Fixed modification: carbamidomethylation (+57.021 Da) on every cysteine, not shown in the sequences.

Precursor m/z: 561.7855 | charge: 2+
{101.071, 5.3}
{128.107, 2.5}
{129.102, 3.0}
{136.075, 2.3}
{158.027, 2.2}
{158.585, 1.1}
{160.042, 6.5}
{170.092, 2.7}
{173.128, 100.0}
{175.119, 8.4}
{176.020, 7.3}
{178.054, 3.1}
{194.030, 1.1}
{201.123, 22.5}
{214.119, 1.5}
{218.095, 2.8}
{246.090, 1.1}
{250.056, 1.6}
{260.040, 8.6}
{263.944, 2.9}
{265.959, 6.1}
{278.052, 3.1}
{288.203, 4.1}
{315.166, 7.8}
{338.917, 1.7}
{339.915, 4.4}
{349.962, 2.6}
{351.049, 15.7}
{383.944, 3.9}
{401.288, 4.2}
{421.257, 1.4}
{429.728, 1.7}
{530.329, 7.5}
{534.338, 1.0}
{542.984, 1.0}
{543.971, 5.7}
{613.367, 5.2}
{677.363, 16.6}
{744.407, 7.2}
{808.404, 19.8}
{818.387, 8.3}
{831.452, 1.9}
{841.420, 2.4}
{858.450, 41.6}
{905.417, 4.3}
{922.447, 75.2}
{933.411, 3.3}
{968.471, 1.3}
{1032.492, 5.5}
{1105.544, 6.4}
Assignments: 175.12 y1 +R, 288.20 y2 +I, 401.29 y3 +L, 530.33 y4 +E, 677.36 y5 +M(ox), 808.40 y6 +M, 922.45 y7 +N, 201.12 b2 +TV, 315.17 b3 +N, 613.37 y5-64, 744.41 y6-64, 858.45 y7-64, 905.42 y7-17, 173.13 a2, 214.12 internal-VN, 218.10 internal-NM-28, 246.09 internal-NM
Best match: TVNMM(ox)ELIR
Confidence: 99%
PTMs: oxidation on M5; Precursor mass error: -0.8 ppm; Cleavages seen: 7 of 8; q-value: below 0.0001; Species: Escherichia coli; Neutral mass: 1121.556 Da; Order not fixed by the main ion series: T1-V2

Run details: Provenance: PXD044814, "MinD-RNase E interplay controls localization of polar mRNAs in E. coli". Sample species: Escherichia coli. Experimental condition: strain: chi1488 (minicell-producing); material: minicells (cell poles); extract: anti-GFP pull-down of MS2-GFP-bound RNA, on-bead tryptic digest. The proteins underwent trypsin digestion. Analysis was carried out on Q Exactive Plus. These are deconvoluted peaks, so an ion of higher charge, the precursor included, can appear at its 1+ m/z.